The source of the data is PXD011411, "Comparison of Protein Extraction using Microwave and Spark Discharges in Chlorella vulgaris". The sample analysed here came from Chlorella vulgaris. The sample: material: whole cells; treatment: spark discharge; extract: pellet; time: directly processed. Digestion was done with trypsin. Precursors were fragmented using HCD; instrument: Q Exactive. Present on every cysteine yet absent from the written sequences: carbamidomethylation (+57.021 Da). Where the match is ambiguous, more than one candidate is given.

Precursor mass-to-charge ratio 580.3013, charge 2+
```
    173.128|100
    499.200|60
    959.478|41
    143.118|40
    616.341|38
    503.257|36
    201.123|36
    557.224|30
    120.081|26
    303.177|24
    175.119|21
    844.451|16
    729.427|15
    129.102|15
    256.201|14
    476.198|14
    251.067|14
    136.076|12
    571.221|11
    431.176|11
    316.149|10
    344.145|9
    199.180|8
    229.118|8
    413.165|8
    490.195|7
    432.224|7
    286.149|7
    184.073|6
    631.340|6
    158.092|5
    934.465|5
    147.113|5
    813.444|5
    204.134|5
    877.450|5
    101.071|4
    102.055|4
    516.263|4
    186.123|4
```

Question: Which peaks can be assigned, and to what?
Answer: 101.071 [Q immonium], 102.055 [E immonium], 158.092 [y1-NH3], 173.128 [a2], 175.119 [y1], 201.123 [b2], 229.118 [internal LD], 286.149 [y2-NH3], 303.177 [y2], 316.149 [b3], 344.145 [internal LDD], 413.165 [b4-H2O], 431.176 [b4], 432.224 [y3], 503.257 [y4], 616.341 [y5], 729.427 [y6], 844.451 [y7], 959.478 [y8]

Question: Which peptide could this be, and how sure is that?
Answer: SLDDLIAEQR, confident, 99%

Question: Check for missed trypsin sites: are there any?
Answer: Missed cleavages: none.

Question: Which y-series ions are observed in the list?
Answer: y1, y2, y3, y4, y5, y6, y7 and y8.

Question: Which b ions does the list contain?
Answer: b2, b3 and b4.